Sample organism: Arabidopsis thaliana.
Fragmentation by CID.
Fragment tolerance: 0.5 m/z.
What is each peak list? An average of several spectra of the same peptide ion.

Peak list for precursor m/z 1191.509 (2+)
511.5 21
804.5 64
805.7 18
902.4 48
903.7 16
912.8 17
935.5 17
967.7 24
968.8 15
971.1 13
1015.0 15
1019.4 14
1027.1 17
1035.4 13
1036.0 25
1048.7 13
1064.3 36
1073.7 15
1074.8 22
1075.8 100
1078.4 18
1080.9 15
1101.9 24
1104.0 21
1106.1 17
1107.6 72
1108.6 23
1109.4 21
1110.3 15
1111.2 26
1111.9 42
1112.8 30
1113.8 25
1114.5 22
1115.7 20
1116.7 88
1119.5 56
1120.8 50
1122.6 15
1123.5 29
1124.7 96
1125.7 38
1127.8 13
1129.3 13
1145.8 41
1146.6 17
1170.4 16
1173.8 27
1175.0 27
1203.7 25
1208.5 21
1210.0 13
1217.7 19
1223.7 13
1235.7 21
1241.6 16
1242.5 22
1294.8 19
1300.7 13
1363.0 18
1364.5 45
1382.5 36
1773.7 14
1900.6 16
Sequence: (+28.03)-LSS(+79.97)S(+79.97)PQC(+57.02)TLSGSSPPVGS(+79.97)LPK(+28.03)
Match probability: 0.25
Alternative assignments: (+28.03)-LSSS(+79.97)PQC(+57.02)T(+79.97)LSGSSPPVGS(+79.97)LPK(+28.03) (confidence 0.20); (+28.03)-LS(+79.97)SS(+79.97)PQC(+57.02)TLSGSSPPVGS(+79.97)LPK(+28.03) (confidence 0.15); (+28.03)-LSSS(+79.97)PQC(+57.02)TLSGSS(+79.97)PPVGS(+79.97)LPK(+28.03) (confidence 0.10)
Peak labels for the leading candidate: [(902.4, "y8"), (1120.8, "y20++"), (1773.7, "b16"), (511.5, "y5-H3PO4"), (804.5, "y8-H3PO4"), (1122.6, "y12-H3PO4"), (1235.7, "y13-H3PO4"), (1064.3, "b9-H3PO4"), (1208.5, "b11-H3PO4"), (1382.5, "b13-H3PO4"), (805.7, "y8-H3PO4 isotope")]